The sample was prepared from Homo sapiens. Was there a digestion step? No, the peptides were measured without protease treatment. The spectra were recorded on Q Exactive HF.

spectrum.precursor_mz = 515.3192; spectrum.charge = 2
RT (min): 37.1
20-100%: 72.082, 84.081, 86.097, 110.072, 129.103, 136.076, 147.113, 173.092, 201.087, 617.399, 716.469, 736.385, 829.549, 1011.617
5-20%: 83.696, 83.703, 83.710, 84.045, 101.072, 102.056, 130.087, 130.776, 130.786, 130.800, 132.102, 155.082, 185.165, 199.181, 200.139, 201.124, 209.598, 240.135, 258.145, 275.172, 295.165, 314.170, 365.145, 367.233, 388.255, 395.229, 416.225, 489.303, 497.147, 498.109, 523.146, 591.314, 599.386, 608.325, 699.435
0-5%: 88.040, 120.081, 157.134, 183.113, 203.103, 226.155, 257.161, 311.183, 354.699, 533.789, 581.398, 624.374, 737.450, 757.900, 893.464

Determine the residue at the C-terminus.
That is lysine (K).

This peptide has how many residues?
9 residues.

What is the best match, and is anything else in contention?
- EALVKTLQK: 0.99

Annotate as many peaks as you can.
Imm-V 72.08, Imm-E-H2O 84.05, Imm-K-NH3 84.08, Imm-L/I 86.10, Imm-Q 101.07, a1 102.06, y1-H2O 129.10, y1-NH3 130.09, y1 147.11, a2 173.09, b2 201.09, y2-H2O 257.16, y2-NH3 258.15, y2 275.17, b3 314.17, y3 388.26, b4-H2O 395.23, y4 489.30, y5-H2O 599.39, y5 617.40, b6-H2O 624.37, y6-NH3 699.44, y6 716.47, b7-H2O 737.45, y7 829.55

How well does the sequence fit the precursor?
Theoretical m/z = 515.3188, thus error = +0.8 ppm.